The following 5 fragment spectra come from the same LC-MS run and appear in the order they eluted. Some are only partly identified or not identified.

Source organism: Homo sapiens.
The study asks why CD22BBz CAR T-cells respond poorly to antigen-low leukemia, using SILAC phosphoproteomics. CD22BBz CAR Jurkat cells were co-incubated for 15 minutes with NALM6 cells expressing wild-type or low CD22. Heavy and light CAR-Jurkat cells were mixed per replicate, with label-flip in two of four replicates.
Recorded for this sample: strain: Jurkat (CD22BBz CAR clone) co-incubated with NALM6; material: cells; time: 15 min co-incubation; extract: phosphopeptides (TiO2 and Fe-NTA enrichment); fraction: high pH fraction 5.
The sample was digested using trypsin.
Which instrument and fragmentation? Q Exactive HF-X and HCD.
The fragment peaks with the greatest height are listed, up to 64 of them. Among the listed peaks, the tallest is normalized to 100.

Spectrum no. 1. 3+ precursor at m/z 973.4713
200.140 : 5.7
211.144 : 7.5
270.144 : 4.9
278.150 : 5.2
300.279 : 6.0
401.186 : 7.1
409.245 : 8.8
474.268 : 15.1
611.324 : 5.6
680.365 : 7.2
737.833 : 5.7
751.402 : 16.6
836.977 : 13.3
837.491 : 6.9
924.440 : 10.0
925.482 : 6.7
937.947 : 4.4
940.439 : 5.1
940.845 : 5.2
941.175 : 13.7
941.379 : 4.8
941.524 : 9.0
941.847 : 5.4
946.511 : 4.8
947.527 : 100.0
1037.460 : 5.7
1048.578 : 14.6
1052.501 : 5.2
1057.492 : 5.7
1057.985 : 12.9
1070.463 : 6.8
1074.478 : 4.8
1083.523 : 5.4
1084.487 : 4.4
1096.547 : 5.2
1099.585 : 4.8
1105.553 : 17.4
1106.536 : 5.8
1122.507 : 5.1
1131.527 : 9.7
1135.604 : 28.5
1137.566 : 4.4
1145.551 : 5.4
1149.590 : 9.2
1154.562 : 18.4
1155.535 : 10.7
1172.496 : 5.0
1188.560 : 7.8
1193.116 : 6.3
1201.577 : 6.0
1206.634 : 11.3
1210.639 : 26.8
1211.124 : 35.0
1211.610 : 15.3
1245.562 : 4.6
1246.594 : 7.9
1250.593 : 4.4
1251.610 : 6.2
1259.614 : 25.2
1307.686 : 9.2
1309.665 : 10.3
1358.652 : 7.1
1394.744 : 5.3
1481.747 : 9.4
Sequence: MAPTPIPTR[+6.0201]S[+79.9663]PSDSSTASTPVAEQIER[+6.0201]
Certainty: 60%
Next best: MAPTPIPTR[+6.0201]SPS[+79.9663]DSSTASTPVAEQIER[+6.0201] (confidence 15%); MAPTPIPT[+79.9663]R[+6.0201]SPSDSSTASTPVAEQIER[+6.0201] (confidence 5%); anything else (confidence 20%)
Same sequence; the site is what is uncertain.
Annotation, assuming the first:
200.140 : 5.7 (?)
211.144 : 7.5 (int PI)
270.144 : 4.9 (int APT)
278.150 : 5.2 (?)
300.279 : 6.0 (?)
401.186 : 7.1 (b4)
409.245 : 8.8 (int PTPI)
474.268 : 15.1 (y8++)
611.324 : 5.6 (b6)
680.365 : 7.2 (y5)
737.833 : 5.7 (?)
751.402 : 16.6 (y6)
836.977 : 13.3 (?)
837.491 : 6.9 (?)
924.440 : 10.0 (?)
925.482 : 6.7 (?)
937.947 : 4.4 (?)
940.439 : 5.1 (?)
940.845 : 5.2 (?)
941.175 : 13.7 (?)
941.379 : 4.8 (?)
941.524 : 9.0 (?)
941.847 : 5.4 (?)
946.511 : 4.8 (?)
947.527 : 100.0 (y8)
1037.460 : 5.7 (?)
1048.578 : 14.6 (y9)
1052.501 : 5.2 (?)
1057.492 : 5.7 (?)
1057.985 : 12.9 (?)
1070.463 : 6.8 (?)
1074.478 : 4.8 (?)
1083.523 : 5.4 (?)
1084.487 : 4.4 (b21++)
1096.547 : 5.2 (?)
1099.585 : 4.8 (?)
1105.553 : 17.4 (y21-H3PO4++)
1106.536 : 5.8 (?)
1122.507 : 5.1 (?)
1131.527 : 9.7 (?)
1135.604 : 28.5 (y10)
1137.566 : 4.4 (?)
1145.551 : 5.4 (y21-H2O++)
1149.590 : 9.2 (?)
1154.562 : 18.4 (y21++)
1155.535 : 10.7 (?)
1172.496 : 5.0 (?)
1188.560 : 7.8 (?)
1193.116 : 6.3 (?)
1201.577 : 6.0 (?)
1206.634 : 11.3 (y11)
1210.639 : 26.8 (y23-H3PO4++)
1211.124 : 35.0 (?)
1211.610 : 15.3 (?)
1245.562 : 4.6 (?)
1246.594 : 7.9 (?)
1250.593 : 4.4 (y23-H2O++)
1251.610 : 6.2 (?)
1259.614 : 25.2 (y23++)
1307.686 : 9.2 (y12)
1309.665 : 10.3 (y25-H3PO4++)
1358.652 : 7.1 (y25++)
1394.744 : 5.3 (y13)
1481.747 : 9.4 (y14)

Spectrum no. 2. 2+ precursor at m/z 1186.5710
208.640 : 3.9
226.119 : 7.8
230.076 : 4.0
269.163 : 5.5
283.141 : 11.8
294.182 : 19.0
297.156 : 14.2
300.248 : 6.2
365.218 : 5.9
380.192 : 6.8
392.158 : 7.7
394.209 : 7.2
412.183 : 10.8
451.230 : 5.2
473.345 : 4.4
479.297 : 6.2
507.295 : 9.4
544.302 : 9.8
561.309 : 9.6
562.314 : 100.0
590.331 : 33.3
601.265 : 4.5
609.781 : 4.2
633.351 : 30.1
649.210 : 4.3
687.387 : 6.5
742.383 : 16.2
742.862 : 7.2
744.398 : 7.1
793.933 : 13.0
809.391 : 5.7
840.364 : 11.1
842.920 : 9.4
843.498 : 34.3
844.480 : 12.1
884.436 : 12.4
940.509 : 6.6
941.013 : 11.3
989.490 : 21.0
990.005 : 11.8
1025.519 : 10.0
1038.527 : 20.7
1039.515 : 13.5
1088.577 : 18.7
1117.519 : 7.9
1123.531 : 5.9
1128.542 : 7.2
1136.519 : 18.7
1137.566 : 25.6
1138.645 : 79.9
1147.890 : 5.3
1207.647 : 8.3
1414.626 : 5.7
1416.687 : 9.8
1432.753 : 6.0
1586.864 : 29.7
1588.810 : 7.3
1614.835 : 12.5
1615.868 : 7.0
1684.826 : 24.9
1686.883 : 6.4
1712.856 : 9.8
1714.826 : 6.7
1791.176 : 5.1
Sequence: GPAAPLT[+79.9663]PGPQS[+79.9663]PPTPLAPGQEK[+4.0251]
Certainty: 99%
Next best: -
Mods: phosphorylation on T7, phosphorylation on S12 and a SILAC label on K23
Chemical formula: C99H156[2H]4N26O37P2
Precursor mass error: +4.7 ppm
Cleavages seen: 8 of 22
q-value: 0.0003
Annotation:
208.640 : 3.9 (?)
226.119 : 7.8 (b3)
230.076 : 4.0 (?)
269.163 : 5.5 (a4)
283.141 : 11.8 (int GPQ)
294.182 : 19.0 (?)
297.156 : 14.2 (b4)
300.248 : 6.2 (?)
365.218 : 5.9 (?)
380.192 : 6.8 (int PGPQ)
392.158 : 7.7 (int PLT[+79.9663])
394.209 : 7.2 (b5)
412.183 : 10.8 (int PGQE)
451.230 : 5.2 (?)
473.345 : 4.4 (?)
479.297 : 6.2 (a6)
507.295 : 9.4 (b6)
544.302 : 9.8 (y5-H2O)
561.309 : 9.6 (y11-NH3++)
562.314 : 100.0 (y5)
590.331 : 33.3 (b7-H3PO4)
601.265 : 4.5 (?)
609.781 : 4.2 (?)
633.351 : 30.1 (y6)
649.210 : 4.3 (?)
687.387 : 6.5 (b8-H3PO4)
742.383 : 16.2 (?)
742.862 : 7.2 (?)
744.398 : 7.1 (b9-H3PO4)
793.933 : 13.0 (y16-H3PO4++)
809.391 : 5.7 (?)
840.364 : 11.1 (?)
842.920 : 9.4 (y16++)
843.498 : 34.3 (?)
844.480 : 12.1 (?)
884.436 : 12.4 (y17-H3PO4++)
940.509 : 6.6 (?)
941.013 : 11.3 (?)
989.490 : 21.0 (?)
990.005 : 11.8 (?)
1025.519 : 10.0 (?)
1038.527 : 20.7 (?)
1039.515 : 13.5 (?)
1088.577 : 18.7 (?)
1117.519 : 7.9 (?)
1123.531 : 5.9 (?)
1128.542 : 7.2 (?)
1136.519 : 18.7 (b12-H3PO4)
1137.566 : 25.6 (?)
1138.645 : 79.9 (y11)
1147.890 : 5.3 (?)
1207.647 : 8.3 (?)
1414.626 : 5.7 (?)
1416.687 : 9.8 (?)
1432.753 : 6.0 (?)
1586.864 : 29.7 (y16-H3PO4)
1588.810 : 7.3 (?)
1614.835 : 12.5 (?)
1615.868 : 7.0 (?)
1684.826 : 24.9 (y16)
1686.883 : 6.4 (?)
1712.856 : 9.8 (b18-H3PO4)
1714.826 : 6.7 (?)
1791.176 : 5.1 (?)

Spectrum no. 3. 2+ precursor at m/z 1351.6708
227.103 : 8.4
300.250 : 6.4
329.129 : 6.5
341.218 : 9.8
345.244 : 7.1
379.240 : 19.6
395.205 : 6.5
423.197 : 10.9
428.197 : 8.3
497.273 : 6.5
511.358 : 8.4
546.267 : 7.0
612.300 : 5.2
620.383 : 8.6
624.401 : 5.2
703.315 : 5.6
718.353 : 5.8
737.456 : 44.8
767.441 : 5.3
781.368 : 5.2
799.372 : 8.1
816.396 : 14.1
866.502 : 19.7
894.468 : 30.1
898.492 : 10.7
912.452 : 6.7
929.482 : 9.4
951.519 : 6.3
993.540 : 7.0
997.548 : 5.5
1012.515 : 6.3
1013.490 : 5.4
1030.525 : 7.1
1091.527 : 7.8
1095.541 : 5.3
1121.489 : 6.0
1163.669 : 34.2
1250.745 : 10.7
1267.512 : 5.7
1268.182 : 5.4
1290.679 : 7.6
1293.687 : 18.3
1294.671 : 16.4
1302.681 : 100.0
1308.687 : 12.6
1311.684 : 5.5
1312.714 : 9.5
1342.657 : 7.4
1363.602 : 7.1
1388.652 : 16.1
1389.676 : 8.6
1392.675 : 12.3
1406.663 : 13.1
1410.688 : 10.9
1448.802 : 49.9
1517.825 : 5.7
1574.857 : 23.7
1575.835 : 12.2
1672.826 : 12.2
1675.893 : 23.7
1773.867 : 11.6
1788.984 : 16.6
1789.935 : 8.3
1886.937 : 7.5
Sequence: NMTVEQLLTGS[+79.9663]PTSPTVEPEK[+4.0251]PTR[+6.0201]
Certainty: 95%
Next best: -
Mods: phosphorylation on S11, a SILAC label on K21 and a heavy SILAC label on R24
Chemical formula: C105[13C]6H183[2H]4N30O43PS
Precursor mass error: -0.3 ppm
Cleavages seen: 10 of 23
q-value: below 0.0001
Annotation:
227.103 : 8.4 (int EP)
300.250 : 6.4 (?)
329.129 : 6.5 (b3-H2O)
341.218 : 9.8 (?)
345.244 : 7.1 (?)
379.240 : 19.6 (y3)
395.205 : 6.5 (?)
423.197 : 10.9 (?)
428.197 : 8.3 (b4-H2O)
497.273 : 6.5 (?)
511.358 : 8.4 (y4)
546.267 : 7.0 (?)
612.300 : 5.2 (?)
620.383 : 8.6 (?)
624.401 : 5.2 (?)
703.315 : 5.6 (b6)
718.353 : 5.8 (?)
737.456 : 44.8 (y6)
767.441 : 5.3 (?)
781.368 : 5.2 (?)
799.372 : 8.1 (b7-NH3)
816.396 : 14.1 (b7)
866.502 : 19.7 (y7)
894.468 : 30.1 (?)
898.492 : 10.7 (?)
912.452 : 6.7 (b8-NH3)
929.482 : 9.4 (b8)
951.519 : 6.3 (?)
993.540 : 7.0 (?)
997.548 : 5.5 (?)
1012.515 : 6.3 (b9-H2O)
1013.490 : 5.4 (b9-NH3)
1030.525 : 7.1 (b9)
1091.527 : 7.8 (?)
1095.541 : 5.3 (?)
1121.489 : 6.0 (?)
1163.669 : 34.2 (y10)
1250.745 : 10.7 (?)
1267.512 : 5.7 (?)
1268.182 : 5.4 (?)
1290.679 : 7.6 (?)
1293.687 : 18.3 (?)
1294.671 : 16.4 (?)
1302.681 : 100.0 (p-H3PO4++)
1308.687 : 12.6 (?)
1311.684 : 5.5 (?)
1312.714 : 9.5 (?)
1342.657 : 7.4 (p-H2O++)
1363.602 : 7.1 (?)
1388.652 : 16.1 (?)
1389.676 : 8.6 (?)
1392.675 : 12.3 (?)
1406.663 : 13.1 (?)
1410.688 : 10.9 (?)
1448.802 : 49.9 (y13)
1517.825 : 5.7 (y14-H3PO4)
1574.857 : 23.7 (y15-H3PO4)
1575.835 : 12.2 (?)
1672.826 : 12.2 (y15)
1675.893 : 23.7 (y16-H3PO4)
1773.867 : 11.6 (y16)
1788.984 : 16.6 (y17-H3PO4)
1789.935 : 8.3 (?)
1886.937 : 7.5 (y17)

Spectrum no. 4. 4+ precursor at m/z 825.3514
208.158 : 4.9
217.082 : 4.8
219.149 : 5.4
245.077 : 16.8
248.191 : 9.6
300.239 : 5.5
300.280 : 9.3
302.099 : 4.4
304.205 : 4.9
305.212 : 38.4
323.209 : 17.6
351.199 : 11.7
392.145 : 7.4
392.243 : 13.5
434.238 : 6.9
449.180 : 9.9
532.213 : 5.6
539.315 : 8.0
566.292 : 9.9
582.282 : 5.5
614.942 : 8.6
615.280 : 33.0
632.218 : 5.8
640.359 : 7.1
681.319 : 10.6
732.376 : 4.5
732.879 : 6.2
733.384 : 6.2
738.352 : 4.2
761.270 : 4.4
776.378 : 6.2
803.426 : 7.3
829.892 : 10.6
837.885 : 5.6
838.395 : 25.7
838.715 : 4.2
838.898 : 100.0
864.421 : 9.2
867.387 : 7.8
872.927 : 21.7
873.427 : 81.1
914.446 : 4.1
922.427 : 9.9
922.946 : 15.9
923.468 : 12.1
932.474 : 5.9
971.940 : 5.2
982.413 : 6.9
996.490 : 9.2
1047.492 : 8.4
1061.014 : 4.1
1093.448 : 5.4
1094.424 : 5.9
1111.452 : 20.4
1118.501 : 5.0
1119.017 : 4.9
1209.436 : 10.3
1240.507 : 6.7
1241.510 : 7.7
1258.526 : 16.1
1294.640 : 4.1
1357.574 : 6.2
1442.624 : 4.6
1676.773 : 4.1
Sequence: AS[+79.9663]PITNDGEDEFVPS[+79.9663]DGLDK[+4.0251]DEYTFSPGK[+4.0251]
Certainty: 98%
Next best: -
Mods: phosphorylation on S2, phosphorylation on S15, a SILAC label on K20 and a SILAC label on K29
Chemical formula: C136H194[2H]8N32O59P2
Precursor mass error: -0.1 ppm
Cleavages seen: 14 of 28
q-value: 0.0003
Annotation:
208.158 : 4.9 (y2)
217.082 : 4.8 (int ED-CO)
219.149 : 5.4 (?)
245.077 : 16.8 (int ED)
248.191 : 9.6 (?)
300.239 : 5.5 (?)
300.280 : 9.3 (?)
302.099 : 4.4 (int DGE)
304.205 : 4.9 (?)
305.212 : 38.4 (y3)
323.209 : 17.6 (?)
351.199 : 11.7 (b4-H3PO4)
392.145 : 7.4 (int DEF)
392.243 : 13.5 (y4)
434.238 : 6.9 (?)
449.180 : 9.9 (b4)
532.213 : 5.6 (b5-H2O)
539.315 : 8.0 (y5)
566.292 : 9.9 (b6-H3PO4)
582.282 : 5.5 (?)
614.942 : 8.6 (?)
615.280 : 33.0 (y16+++)
632.218 : 5.8 (?)
640.359 : 7.1 (y6)
681.319 : 10.6 (b7-H3PO4)
732.376 : 4.5 (?)
732.879 : 6.2 (y13++)
733.384 : 6.2 (y13++ 13C)
738.352 : 4.2 (b8-H3PO4)
761.270 : 4.4 (?)
776.378 : 6.2 (?)
803.426 : 7.3 (y7)
829.892 : 10.6 (?)
837.885 : 5.6 (?)
838.395 : 25.7 (?)
838.715 : 4.2 (?)
838.898 : 100.0 (?)
864.421 : 9.2 (?)
867.387 : 7.8 (b9-H3PO4)
872.927 : 21.7 (?)
873.427 : 81.1 (y16-H3PO4++)
914.446 : 4.1 (y8-H2O)
922.427 : 9.9 (y16++)
922.946 : 15.9 (y17-H3PO4++)
923.468 : 12.1 (?)
932.474 : 5.9 (y8)
971.940 : 5.2 (y17++)
982.413 : 6.9 (b10-H3PO4)
996.490 : 9.2 (y18-H3PO4++)
1047.492 : 8.4 (y9)
1061.014 : 4.1 (y19-H3PO4++)
1093.448 : 5.4 (?)
1094.424 : 5.9 (?)
1111.452 : 20.4 (b11-H3PO4)
1118.501 : 5.0 (?)
1119.017 : 4.9 (?)
1209.436 : 10.3 (b11)
1240.507 : 6.7 (?)
1241.510 : 7.7 (?)
1258.526 : 16.1 (b12-H3PO4)
1294.640 : 4.1 (y11)
1357.574 : 6.2 (b13-H3PO4)
1442.624 : 4.6 (?)
1676.773 : 4.1 (?)

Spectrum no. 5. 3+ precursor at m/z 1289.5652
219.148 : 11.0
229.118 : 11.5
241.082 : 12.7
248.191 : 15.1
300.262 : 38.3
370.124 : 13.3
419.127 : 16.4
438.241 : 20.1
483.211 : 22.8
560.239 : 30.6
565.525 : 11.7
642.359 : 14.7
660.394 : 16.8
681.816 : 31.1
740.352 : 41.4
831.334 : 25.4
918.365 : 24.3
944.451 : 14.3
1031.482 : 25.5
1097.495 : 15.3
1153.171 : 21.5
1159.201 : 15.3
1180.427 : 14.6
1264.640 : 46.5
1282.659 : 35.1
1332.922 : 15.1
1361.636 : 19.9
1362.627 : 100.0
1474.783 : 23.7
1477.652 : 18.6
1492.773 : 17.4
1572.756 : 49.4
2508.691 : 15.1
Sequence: VC[+57.0215]EENSVSPIGC[+57.0215]NSSDPADFEPIPSFSGFPLDS[+79.9663]PK[+4.0251]
Certainty: 60%
Next best: anything else (confidence 40%)
Annotation:
219.148 : 11.0 (?)
229.118 : 11.5 (int LD)
241.082 : 12.7 (?)
248.191 : 15.1 (y2)
300.262 : 38.3 (?)
370.124 : 13.3 (?)
419.127 : 16.4 (?)
438.241 : 20.1 (?)
483.211 : 22.8 (?)
560.239 : 30.6 (int PADFE)
565.525 : 11.7 (?)
642.359 : 14.7 (?)
660.394 : 16.8 (?)
681.816 : 31.1 (y12++)
740.352 : 41.4 (y6)
831.334 : 25.4 (?)
918.365 : 24.3 (?)
944.451 : 14.3 (y8)
1031.482 : 25.5 (y9)
1097.495 : 15.3 (b10-H2O)
1153.171 : 21.5 (?)
1159.201 : 15.3 (?)
1180.427 : 14.6 (?)
1264.640 : 46.5 (y12-H3PO4)
1282.659 : 35.1 (?)
1332.922 : 15.1 (?)
1361.636 : 19.9 (?)
1362.627 : 100.0 (y12)
1474.783 : 23.7 (y14-H3PO4)
1477.652 : 18.6 (?)
1492.773 : 17.4 (?)
1572.756 : 49.4 (y14)
2508.691 : 15.1 (?)